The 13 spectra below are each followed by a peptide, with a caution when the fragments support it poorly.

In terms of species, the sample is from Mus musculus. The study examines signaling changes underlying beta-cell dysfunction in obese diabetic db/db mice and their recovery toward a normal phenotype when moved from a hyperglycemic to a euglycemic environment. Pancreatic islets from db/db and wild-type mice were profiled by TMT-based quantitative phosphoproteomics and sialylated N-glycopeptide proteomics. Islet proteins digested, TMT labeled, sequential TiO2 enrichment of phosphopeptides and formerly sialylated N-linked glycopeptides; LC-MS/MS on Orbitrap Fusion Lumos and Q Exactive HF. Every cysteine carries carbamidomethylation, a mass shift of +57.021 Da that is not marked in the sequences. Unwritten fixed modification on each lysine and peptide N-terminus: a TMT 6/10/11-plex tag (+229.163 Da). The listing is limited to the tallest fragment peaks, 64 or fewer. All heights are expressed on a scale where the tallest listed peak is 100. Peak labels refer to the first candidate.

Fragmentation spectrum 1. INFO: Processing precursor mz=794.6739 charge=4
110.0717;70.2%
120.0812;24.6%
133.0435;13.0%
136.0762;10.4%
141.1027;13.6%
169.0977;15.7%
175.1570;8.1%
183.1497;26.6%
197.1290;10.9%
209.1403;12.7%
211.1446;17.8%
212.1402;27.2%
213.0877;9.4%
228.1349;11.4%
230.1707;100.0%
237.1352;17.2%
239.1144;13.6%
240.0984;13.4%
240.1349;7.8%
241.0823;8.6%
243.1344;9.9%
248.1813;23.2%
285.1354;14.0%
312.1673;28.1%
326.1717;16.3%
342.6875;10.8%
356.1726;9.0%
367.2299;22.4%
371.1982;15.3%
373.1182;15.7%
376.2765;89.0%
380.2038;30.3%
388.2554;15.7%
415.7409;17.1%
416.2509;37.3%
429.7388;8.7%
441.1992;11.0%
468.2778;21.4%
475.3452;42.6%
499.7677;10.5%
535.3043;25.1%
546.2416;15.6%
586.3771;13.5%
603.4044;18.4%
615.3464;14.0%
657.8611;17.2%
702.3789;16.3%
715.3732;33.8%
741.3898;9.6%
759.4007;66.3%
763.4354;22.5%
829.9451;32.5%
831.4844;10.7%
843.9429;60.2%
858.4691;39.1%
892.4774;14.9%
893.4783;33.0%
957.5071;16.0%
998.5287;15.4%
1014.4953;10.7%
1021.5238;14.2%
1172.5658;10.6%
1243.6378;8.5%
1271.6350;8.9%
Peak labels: no assignments
Match: no reliable match
Neutral mass: 3174.666 Da

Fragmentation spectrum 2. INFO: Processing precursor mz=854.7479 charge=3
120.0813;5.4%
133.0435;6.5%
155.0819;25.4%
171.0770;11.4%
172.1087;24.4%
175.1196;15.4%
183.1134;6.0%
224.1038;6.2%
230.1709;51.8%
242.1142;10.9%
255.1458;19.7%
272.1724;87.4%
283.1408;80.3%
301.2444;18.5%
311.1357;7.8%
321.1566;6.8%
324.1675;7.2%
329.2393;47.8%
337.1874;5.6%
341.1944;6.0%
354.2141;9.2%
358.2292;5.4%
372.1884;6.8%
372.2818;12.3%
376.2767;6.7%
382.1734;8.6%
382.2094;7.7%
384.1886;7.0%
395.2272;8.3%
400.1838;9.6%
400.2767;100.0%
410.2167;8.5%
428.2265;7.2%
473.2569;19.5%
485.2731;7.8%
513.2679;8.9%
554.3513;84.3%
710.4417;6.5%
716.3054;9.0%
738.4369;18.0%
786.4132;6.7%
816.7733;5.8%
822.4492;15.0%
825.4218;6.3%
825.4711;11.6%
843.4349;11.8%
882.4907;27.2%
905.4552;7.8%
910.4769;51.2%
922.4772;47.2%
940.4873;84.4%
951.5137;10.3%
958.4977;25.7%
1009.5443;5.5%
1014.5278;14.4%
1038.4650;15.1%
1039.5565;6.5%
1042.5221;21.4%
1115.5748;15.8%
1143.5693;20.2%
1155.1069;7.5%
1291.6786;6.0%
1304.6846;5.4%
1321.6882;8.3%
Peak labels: imm C(cam) 133.0435 | int(PG) 155.0819 | y1 175.1196 | int(GPS-H2O) 224.1038 | intact tag 230.1709 | int(GPS) 242.1142 | y2-NH3 255.1458 | y2 272.1724 | int(PGQ) 283.1408 | a1 301.2444 | b1 329.2393 | y3-H3PO4 341.1944 | a2 372.2818 | int(PGQV) 382.2094 | int(TPGQ) 384.1886 | int(PGSSA) 400.1838 | b2 400.2767 | y4-H3PO4 428.2265 | int(PGSSAL) 513.2679 | b4 554.3513 | a6 710.4417 | b6 738.4369 | y8-H3PO4 786.4132 | b7 825.4711 | y9-H3PO4 843.4349 | b8 882.4907 | y10-H3PO4 940.4873 | a9 1014.5278 | y10 1038.4650 | y11-H3PO4 1039.5565 | b9 1042.5221 | a10 1115.5748 | b10 1143.5693 | y14-H3PO4 1321.6882
Match: VAPGPSSGCTPGQVPGSSALSS[Phospho]PR (0.90)
Modifications: phosphorylation on S22
Neutral mass: 2561.222 Da

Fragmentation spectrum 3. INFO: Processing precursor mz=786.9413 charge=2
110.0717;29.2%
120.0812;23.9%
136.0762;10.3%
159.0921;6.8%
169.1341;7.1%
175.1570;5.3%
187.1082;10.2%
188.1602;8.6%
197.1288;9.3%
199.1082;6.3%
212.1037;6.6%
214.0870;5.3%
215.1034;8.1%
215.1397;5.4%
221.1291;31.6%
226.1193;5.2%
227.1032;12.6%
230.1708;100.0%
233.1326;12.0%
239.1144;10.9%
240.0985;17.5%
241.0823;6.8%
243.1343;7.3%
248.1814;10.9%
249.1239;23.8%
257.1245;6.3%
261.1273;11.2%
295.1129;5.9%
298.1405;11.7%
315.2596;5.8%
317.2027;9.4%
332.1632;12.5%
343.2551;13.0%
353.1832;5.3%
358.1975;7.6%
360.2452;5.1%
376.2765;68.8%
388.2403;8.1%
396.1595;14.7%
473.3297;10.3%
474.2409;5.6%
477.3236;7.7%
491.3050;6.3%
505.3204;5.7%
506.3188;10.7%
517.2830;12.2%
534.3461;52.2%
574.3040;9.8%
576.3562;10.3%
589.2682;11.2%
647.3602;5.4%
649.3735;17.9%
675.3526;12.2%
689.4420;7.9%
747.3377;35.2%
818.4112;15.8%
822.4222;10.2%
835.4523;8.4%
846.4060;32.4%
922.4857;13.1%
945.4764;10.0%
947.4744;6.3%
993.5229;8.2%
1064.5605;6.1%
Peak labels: imm F 120.0812 | intact tag 230.1708 | b1 317.2027 | a2 360.2452 | y1 376.2765 | b2 388.2403 | y2 491.3050 | b3 517.2830 | b4 574.3040 | a5 647.3602 | b5 675.3526 | b6 822.4222 | b8-H2O 1064.5605
Match: SAEGTFFIN[Deamidated]K (0.99)
Modifications: deamidation on N9
Neutral mass: 1571.868 Da

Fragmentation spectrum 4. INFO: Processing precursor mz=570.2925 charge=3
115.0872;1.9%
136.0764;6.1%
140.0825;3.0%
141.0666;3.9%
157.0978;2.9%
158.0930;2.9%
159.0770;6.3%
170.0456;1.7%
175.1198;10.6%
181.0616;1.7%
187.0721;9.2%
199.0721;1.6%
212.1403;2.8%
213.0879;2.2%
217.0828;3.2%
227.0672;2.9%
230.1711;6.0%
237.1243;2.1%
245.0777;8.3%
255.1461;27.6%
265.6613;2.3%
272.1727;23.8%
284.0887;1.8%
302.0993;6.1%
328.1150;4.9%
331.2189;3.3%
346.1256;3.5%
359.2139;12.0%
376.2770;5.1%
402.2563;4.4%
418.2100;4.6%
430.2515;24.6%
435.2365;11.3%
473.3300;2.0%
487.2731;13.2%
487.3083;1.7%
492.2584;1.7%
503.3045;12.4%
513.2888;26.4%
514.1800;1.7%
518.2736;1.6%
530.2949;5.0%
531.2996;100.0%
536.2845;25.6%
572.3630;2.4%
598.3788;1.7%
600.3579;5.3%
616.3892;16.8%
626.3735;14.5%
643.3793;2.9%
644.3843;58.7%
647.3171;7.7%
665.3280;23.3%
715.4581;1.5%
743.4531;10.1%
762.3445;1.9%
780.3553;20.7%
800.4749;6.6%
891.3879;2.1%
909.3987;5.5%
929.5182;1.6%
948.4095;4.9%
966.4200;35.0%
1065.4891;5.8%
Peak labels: imm Y 136.0764 | int(VG) 157.0978 | y1-NH3 158.0930 | int(GE-CO) 159.0770 | y1 175.1198 | int(GE) 187.0721 | int(EN[Deamidated]-CO) 217.0828 | int(EN[Deamidated]-H2O) 227.0672 | intact tag 230.1711 | int(EN[Deamidated]) 245.0777 | y2-NH3 255.1461 | y2 272.1727 | int(GEN[Deamidated]-H2O) 284.0887 | int(GEN[Deamidated]) 302.0993 | int(N[Deamidated]ET-H2O) 328.1150 | a1 331.2189 | int(N[Deamidated]ET) 346.1256 | b1 359.2139 | a2 402.2563 | y3-NH3 418.2100 | b2 430.2515 | y3 435.2365 | a3 503.3045 | b3-H2O 513.2888 | y4-H2O 518.2736 | b3 531.2996 | y4 536.2845 | a4 616.3892 | b4-H2O 626.3735 | b4 644.3843 | y5-H2O 647.3171 | y5 665.3280 | a5 715.4581 | b5 743.4531 | y6-H2O 762.3445 | y6 780.3553 | b6 800.4749 | y7-H2O 891.3879 | y7 909.3987 | b7 929.5182 | y8-H2O 948.4095 | y8 966.4200 | y9 1065.4891
Match: EATIVGEN[Deamidated]ETYPR (0.99)
Modifications: deamidation on N8
Neutral mass: 1707.856 Da

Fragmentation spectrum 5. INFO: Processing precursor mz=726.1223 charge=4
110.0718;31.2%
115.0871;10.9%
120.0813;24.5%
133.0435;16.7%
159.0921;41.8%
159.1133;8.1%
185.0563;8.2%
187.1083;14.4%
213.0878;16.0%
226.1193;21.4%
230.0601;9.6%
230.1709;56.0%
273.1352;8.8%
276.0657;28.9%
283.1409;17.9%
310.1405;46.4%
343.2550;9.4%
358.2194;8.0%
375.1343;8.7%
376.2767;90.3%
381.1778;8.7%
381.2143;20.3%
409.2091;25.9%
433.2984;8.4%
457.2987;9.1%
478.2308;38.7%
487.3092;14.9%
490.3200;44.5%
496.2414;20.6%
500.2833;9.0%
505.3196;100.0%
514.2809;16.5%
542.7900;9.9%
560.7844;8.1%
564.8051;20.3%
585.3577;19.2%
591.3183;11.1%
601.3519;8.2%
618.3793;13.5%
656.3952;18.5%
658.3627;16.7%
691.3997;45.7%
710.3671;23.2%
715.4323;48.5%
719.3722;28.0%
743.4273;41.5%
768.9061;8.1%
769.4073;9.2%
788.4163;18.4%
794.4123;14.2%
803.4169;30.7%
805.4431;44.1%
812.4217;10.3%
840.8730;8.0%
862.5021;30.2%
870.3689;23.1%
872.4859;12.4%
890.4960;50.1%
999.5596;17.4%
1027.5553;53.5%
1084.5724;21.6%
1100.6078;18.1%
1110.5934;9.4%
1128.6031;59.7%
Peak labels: imm H 110.0718 | imm F 120.0813 | imm C(cam) 133.0435 | imm W 159.0921 | int(VS-CO) 159.1133 | int(VS) 187.1083 | int(PN[Deamidated]) 213.0878 | intact tag 230.1709 | int(CD) 276.0657 | int(PPN[Deamidated]) 310.1405 | b1 343.2550 | int(VCD) 375.1343 | y1 376.2767 | int(PPN[Deamidated]V) 409.2091 | b2 457.2987 | y2-H2O 487.3092 | int(PPN[Deamidated]VS) 496.2414 | y2 505.3196 | b7 2+ 514.2809 | b8 2+ 564.8051 | b3 585.3577 | b4 656.3952 | y3 691.3997 | b11-H2O 2+ 710.3671 | a5 715.4323 | b11 2+ 719.3722 | b5 743.4273 | b12 2+ 768.9061 | b12 2+ isotope 769.4073 | y4-NH3 788.4163 | b13-H2O 2+ 803.4169 | y4 805.4431 | b13 2+ 812.4217 | a6 862.5021 | b6-H2O 872.4859 | b6 890.4960 | a7 999.5596 | b7 1027.5553 | a8 1100.6078 | b8-H2O 1110.5934 | b8 1128.6031
Match: LNQASFHTPPN[Deamidated]VSVCDVNWEK (0.90)
Modifications: deamidation on N11
Neutral mass: 2900.460 Da

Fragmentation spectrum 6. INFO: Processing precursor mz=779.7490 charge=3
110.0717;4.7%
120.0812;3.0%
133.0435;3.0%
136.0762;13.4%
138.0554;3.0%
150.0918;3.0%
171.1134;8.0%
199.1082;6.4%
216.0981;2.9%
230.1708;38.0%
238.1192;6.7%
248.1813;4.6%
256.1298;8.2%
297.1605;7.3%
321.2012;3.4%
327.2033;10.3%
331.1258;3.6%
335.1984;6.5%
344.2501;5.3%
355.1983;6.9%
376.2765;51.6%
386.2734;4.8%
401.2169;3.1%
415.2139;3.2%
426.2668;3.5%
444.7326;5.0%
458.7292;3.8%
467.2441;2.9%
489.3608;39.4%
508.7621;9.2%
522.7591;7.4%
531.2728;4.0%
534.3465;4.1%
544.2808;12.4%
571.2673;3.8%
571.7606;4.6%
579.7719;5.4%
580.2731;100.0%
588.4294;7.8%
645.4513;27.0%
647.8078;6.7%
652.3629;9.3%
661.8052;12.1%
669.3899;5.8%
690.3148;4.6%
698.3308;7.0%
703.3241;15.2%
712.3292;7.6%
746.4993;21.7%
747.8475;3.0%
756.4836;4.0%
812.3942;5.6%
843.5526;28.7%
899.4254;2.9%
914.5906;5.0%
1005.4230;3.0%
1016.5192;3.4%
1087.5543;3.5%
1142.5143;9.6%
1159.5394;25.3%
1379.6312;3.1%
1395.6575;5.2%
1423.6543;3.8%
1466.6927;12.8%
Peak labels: imm C(cam) 133.0435 | imm Y 136.0762 | int(PT-CO) 171.1134 | int(PT) 199.1082 | int(SQ) 216.0981 | intact tag 230.1708 | int(PTG-H2O) 238.1192 | int(PTG) 256.1298 | int(SQN[Deamidated]) 331.1258 | b4 2+ 335.1984 | int(PTGV) 355.1983 | y1 376.2765 | b1 386.2734 | b5 2+ 415.2139 | b2-NH3 426.2668 | b6 2+ 458.7292 | y2 489.3608 | b7 2+ 522.7591 | b8-H2O 2+ 571.2673 | b8-NH3 2+ 571.7606 | b8 2+ 580.2731 | y3 588.4294 | y4 645.4513 | b4-NH3 652.3629 | b9 2+ 661.8052 | b4 669.3899 | b10-H2O 2+ 703.3241 | b10 2+ 712.3292 | y5 746.4993 | b11 2+ 747.8475 | b5-NH3 812.3942 | y6 843.5526 | y7 914.5906 | b8-NH3 1142.5143 | b8 1159.5394 | a10 1395.6575 | b10 1423.6543
Match: RGPECSQN[Deamidated]YTAPTGVIK (0.98)
Modifications: deamidation on N8
Neutral mass: 2336.225 Da

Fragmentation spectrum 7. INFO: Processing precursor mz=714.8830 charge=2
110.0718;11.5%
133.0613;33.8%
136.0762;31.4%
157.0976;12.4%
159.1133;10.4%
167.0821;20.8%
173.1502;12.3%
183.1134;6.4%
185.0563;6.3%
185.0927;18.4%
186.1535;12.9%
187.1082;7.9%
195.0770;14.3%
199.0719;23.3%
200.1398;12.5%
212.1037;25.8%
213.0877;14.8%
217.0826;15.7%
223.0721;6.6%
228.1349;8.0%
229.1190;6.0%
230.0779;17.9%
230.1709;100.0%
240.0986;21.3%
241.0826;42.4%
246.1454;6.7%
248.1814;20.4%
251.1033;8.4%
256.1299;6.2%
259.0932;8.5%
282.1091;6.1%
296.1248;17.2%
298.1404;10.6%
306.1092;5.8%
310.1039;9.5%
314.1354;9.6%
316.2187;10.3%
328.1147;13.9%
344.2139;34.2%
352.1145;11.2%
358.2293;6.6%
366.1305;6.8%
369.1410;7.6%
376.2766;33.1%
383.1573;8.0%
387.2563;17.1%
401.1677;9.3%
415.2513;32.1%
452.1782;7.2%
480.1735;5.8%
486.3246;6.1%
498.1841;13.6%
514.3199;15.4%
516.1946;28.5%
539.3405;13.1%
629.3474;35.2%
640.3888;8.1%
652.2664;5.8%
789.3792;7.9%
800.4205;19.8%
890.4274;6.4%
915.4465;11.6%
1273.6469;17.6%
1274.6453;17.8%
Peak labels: imm Y 136.0762 | intact tag 230.1709 | a1 316.2187 | b1 344.2139 | y1 376.2766 | a2 387.2563 | b2 415.2513 | a3 486.3246 | b3 514.3199 | y2 539.3405 | b4 629.3474 | y3 640.3888 | b5 789.3792 | y4 800.4205 | b6 890.4274 | y5 915.4465
Match: NAVN[Deamidated]CTYK (0.99)
Modifications: deamidation on N4
Neutral mass: 1427.751 Da

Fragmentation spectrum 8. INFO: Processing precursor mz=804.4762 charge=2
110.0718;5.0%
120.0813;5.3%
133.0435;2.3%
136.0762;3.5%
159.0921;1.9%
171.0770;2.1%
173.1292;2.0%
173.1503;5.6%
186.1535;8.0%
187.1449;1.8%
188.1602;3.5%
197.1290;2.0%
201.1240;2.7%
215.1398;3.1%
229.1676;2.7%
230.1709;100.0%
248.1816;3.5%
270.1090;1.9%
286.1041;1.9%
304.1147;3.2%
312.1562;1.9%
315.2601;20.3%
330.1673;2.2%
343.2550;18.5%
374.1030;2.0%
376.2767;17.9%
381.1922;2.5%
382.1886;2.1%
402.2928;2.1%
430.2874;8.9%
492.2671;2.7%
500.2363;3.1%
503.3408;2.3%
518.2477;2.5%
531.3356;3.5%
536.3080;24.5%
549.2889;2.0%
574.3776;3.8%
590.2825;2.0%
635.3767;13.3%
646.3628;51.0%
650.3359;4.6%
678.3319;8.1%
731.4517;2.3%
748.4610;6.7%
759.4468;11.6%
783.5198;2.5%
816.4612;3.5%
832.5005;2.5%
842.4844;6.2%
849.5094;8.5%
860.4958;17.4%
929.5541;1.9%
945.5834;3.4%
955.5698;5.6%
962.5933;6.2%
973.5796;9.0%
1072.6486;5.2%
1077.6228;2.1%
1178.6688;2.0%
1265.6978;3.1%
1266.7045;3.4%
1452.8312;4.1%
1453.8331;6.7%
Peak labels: imm C(cam) 133.0435 | int(IT-CO) 187.1449 | int(IT-H2O) 197.1290 | int(IT) 215.1398 | intact tag 230.1709 | int(STN[Deamidated]-H2O) 286.1041 | int(STN[Deamidated]) 304.1147 | int(TN[Deamidated]I-H2O) 312.1562 | a1 315.2601 | int(TN[Deamidated]I) 330.1673 | b1 343.2550 | y1 376.2767 | a2 402.2928 | b2 430.2874 | a3 503.3408 | b3 531.3356 | y2 536.3080 | y3 635.3767 | b4 646.3628 | a5 731.4517 | y4 748.4610 | b5 759.4468 | a6 832.5005 | b6-H2O 842.4844 | y5 849.5094 | b6 860.4958 | a7 945.5834 | b7-H2O 955.5698 | y6 962.5933 | b7 973.5796 | b8 1072.6486 | y7 1077.6228 | y8 1178.6688 | y9 1265.6978 | y9 isotope 1266.7045
Match: ISTN[Deamidated]ITLVCK (0.99)
Modifications: deamidation on N4
Neutral mass: 1606.938 Da

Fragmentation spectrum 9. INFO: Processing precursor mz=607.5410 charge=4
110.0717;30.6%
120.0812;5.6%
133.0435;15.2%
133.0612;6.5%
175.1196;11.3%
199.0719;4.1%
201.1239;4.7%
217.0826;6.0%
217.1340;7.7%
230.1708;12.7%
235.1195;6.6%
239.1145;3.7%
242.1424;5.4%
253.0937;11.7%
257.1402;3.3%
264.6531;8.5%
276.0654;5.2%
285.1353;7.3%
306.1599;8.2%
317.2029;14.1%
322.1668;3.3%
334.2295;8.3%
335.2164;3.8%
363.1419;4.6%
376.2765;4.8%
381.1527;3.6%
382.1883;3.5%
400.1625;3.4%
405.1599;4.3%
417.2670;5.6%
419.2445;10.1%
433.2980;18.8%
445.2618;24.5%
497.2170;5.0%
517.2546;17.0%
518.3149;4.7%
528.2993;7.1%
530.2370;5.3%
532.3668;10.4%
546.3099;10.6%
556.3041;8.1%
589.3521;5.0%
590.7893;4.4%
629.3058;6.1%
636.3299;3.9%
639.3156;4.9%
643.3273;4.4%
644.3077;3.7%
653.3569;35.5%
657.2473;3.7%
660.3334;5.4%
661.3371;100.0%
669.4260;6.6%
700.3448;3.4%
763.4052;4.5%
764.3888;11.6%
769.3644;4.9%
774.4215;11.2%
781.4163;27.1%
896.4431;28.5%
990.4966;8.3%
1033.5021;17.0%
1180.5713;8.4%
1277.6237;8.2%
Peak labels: imm H 110.0717 | imm F 120.0812 | imm C(cam) 133.0435 | y1 175.1196 | int(TN[Deamidated]-H2O) 199.0719 | int(TN[Deamidated]) 217.0826 | intact tag 230.1708 | int(PH) 235.1195 | int(HD) 253.0937 | int(FH-CO) 257.1402 | int(DC) 276.0654 | int(FH) 285.1353 | y2 306.1599 | b1 317.2029 | int(HDQ) 381.1527 | int(PFH) 382.1883 | int(FHD) 400.1625 | int(CPF) 405.1599 | a2 417.2670 | y3 419.2445 | b2 445.2618 | int(PFHD) 497.2170 | y8 2+ 517.2546 | a3 518.3149 | b3-H2O 528.2993 | b3 546.3099 | y4 556.3041 | y9 2+ 590.7893 | y5-NH3 636.3299 | y10 2+ 639.3156 | b4-H2O 643.3273 | b4-NH3 644.3077 | y5 653.3569 | b4 661.3371 | y6-NH3 764.3888 | b5 774.4215 | y6 781.4163 | y7 896.4431 | b7 990.4966 | y8 1033.5021 | y9 1180.5713 | y10 1277.6237
Match: SQTN[Deamidated]LTDCPFHDQPHLMR (0.90)
Modifications: deamidation on N4
Neutral mass: 2426.135 Da

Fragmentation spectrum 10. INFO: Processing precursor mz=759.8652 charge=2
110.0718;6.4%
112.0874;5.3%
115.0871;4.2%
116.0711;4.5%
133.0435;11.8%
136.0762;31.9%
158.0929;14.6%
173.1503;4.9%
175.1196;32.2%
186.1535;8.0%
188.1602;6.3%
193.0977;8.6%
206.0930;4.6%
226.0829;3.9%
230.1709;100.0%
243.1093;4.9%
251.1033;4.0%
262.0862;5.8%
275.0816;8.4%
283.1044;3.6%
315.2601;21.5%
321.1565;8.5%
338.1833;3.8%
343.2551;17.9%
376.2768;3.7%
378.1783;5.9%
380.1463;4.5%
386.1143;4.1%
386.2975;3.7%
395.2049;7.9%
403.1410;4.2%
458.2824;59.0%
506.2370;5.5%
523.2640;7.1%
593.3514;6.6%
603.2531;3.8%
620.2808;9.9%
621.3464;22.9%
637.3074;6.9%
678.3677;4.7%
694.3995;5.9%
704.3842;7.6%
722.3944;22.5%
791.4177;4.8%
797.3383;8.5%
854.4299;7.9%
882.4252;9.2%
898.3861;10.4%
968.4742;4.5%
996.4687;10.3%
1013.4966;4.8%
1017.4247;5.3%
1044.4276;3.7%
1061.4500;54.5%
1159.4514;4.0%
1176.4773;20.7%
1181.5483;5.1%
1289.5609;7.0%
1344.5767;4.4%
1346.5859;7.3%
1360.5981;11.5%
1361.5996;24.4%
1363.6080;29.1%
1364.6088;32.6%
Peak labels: imm R-NH3 112.0874 | imm C(cam) 133.0435 | imm Y 136.0762 | y1-NH3 158.0929 | y1 175.1196 | intact tag 230.1709 | int(NQ) 243.1093 | int(TC) 262.0862 | int(CN) 275.0816 | a1 315.2601 | y2-NH3 321.1565 | y2 338.1833 | b1 343.2551 | y3-NH3 378.1783 | int(N[Deamidated]YT) 380.1463 | y3 395.2049 | int(CNQ) 403.1410 | b2 458.2824 | y4-NH3 506.2370 | y4 523.2640 | a3 593.3514 | y5-NH3 620.2808 | b3 621.3464 | y5 637.3074 | a4 694.3995 | b4-H2O 704.3842 | b4 722.3944 | y6 797.3383 | a5 854.4299 | b5 882.4252 | y7 898.3861 | a6 968.4742 | b6 996.4687 | y8-NH3 1044.4276 | y8 1061.4500 | y9-NH3 1159.4514 | y9 1176.4773 | b8 1181.5483
Match: IN[Deamidated]YTCNQGYR (0.99)
Modifications: deamidation on N2
Neutral mass: 1517.716 Da

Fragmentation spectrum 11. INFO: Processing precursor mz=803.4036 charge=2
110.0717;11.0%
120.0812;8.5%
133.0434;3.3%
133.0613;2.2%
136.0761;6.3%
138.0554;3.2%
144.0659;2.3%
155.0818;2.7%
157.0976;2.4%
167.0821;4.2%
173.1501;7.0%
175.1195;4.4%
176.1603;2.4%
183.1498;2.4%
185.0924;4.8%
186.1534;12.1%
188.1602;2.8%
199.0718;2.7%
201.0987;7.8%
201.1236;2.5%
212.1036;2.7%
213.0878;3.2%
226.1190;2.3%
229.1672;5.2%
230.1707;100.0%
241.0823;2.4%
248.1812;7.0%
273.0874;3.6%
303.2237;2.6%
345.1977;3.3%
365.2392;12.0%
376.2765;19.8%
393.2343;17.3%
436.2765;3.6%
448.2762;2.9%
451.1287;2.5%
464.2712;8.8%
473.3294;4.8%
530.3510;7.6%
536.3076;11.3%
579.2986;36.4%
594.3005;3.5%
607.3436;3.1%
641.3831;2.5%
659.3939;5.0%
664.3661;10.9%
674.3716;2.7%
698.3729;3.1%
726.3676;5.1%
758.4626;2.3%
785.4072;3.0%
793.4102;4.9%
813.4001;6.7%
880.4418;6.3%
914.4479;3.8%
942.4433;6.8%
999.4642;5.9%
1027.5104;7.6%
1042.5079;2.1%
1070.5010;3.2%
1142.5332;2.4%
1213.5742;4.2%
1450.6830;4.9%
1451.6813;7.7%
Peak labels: imm F 120.0812 | imm C(cam) 133.0434 | imm Y 136.0761 | intact tag 230.1707 | a1 365.2392 | y1 376.2765 | b1 393.2343 | a2 436.2765 | b2 464.2712 | y2 536.3076 | b3 579.2986 | y3 607.3436 | y4 664.3661 | a4 698.3729 | b4 726.3676 | a5 785.4072 | y5 793.4102 | b5 813.4001 | y6 880.4418 | a6 914.4479 | b6 942.4433 | b7 999.4642 | y7 1027.5104 | a8 1042.5079 | b8 1070.5010 | y8 1142.5332 | y9 1213.5742
Match: YAN[Deamidated]FSEGACK (0.99)
Modifications: deamidation on N3
Neutral mass: 1604.793 Da

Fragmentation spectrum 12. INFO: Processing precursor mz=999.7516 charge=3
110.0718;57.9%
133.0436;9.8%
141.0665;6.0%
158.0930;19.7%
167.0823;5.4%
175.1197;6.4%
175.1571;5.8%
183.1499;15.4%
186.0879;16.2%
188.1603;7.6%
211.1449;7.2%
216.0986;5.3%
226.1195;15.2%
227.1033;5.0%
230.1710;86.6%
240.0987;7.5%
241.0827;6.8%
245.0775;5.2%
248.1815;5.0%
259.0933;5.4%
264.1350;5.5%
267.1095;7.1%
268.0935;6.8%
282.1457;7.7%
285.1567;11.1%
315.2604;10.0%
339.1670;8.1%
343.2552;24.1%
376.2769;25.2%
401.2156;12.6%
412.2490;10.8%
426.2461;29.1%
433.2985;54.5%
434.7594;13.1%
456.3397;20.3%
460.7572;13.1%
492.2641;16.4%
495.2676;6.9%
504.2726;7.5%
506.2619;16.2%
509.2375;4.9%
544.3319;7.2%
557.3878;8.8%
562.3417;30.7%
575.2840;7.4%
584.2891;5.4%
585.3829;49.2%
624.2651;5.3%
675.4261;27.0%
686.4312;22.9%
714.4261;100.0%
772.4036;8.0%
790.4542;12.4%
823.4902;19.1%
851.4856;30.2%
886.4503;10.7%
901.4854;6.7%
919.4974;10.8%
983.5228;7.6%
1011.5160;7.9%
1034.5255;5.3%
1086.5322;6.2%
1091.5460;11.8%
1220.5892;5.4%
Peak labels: imm H 110.0718 | imm C(cam) 133.0436 | intact tag 230.1710 | int(EE-H2O) 241.0827 | int(DE) 245.0775 | int(EE) 259.0933 | int(EH) 267.1095 | a1 315.2604 | b1 343.2552 | y1 376.2769 | b5 2+ 426.2461 | y2 433.2985 | b2 456.3397 | b6 2+ 506.2619 | int(LEEH) 509.2375 | y3-H2O 544.3319 | a3 557.3878 | y3 562.3417 | b8-H3PO4 2+ 584.2891 | b3 585.3829 | y4 675.4261 | a4 686.4312 | b4 714.4261 | y5 790.4542 | a5 823.4902 | b5 851.4856 | y6-H2O 901.4854 | y6 919.4974 | a6 983.5228 | b6 1011.5160 | y7 1034.5255 | y8 1091.5460 | y9 1220.5892
Match: LLEEHCSS[Phospho]S[Phospho]SEEEGDEDLEGK (0.25) / LLEEHCSS[Phospho]SS[Phospho]EEEGDEDLEGK (0.20) / LLEEHCS[Phospho]SS[Phospho]SEEEGDEDLEGK (0.15) / LLEEHCS[Phospho]SSS[Phospho]EEEGDEDLEGK (0.15) / none of these (0.25)
Neutral mass: 2996.233 Da

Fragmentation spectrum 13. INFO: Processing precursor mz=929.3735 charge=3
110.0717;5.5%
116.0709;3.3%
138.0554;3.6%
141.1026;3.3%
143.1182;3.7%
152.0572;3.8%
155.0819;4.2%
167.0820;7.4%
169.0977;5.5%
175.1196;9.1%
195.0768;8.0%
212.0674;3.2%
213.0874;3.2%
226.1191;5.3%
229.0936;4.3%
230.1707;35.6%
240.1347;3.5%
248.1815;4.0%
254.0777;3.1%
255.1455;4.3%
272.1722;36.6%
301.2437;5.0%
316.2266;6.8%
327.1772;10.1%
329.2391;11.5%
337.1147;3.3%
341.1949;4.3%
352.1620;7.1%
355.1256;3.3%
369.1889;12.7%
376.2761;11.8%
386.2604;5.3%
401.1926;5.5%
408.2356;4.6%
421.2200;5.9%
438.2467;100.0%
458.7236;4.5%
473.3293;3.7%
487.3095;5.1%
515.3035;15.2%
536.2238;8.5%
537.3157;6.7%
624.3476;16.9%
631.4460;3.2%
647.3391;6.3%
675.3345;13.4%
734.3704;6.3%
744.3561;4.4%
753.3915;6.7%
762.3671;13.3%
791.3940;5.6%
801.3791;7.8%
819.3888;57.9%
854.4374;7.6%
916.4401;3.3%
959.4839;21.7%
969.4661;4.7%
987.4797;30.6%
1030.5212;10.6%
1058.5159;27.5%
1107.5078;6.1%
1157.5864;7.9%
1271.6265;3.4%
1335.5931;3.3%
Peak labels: int(PA-CO) 141.1026 | int(GP) 155.0819 | int(PA) 169.0977 | y1 175.1196 | int(GPA) 226.1191 | int(NN) 229.0936 | intact tag 230.1707 | int(PAA) 240.1347 | y2-NH3 255.1455 | y2 272.1722 | a1 301.2437 | b1 329.2391 | y3-H3PO4 341.1949 | b2 386.2604 | y4-H3PO4 438.2467 | a3 487.3095 | b3 515.3035 | y4 536.2238 | y5-H3PO4 537.3157 | y6-H3PO4 624.3476 | a4 647.3391 | b4 675.3345 | a5 734.3704 | b5-H2O 744.3561 | y7-H3PO4 753.3915 | b5 762.3671 | a6 791.3940 | b6-H2O 801.3791 | b6 819.3888 | y8-H3PO4 854.4374 | b7 916.4401 | a8 959.4839 | b8-H2O 969.4661 | b8 987.4797 | a9 1030.5212 | b9 1058.5159 | b10 1157.5864 | b11 1271.6265
Match: VGECSGPAAVNNS[Phospho]S[Phospho]DTESVPS[Phospho]PR (0.98)
Modifications: phosphorylation on S13, phosphorylation on S14 and phosphorylation on S21
Neutral mass: 2785.099 Da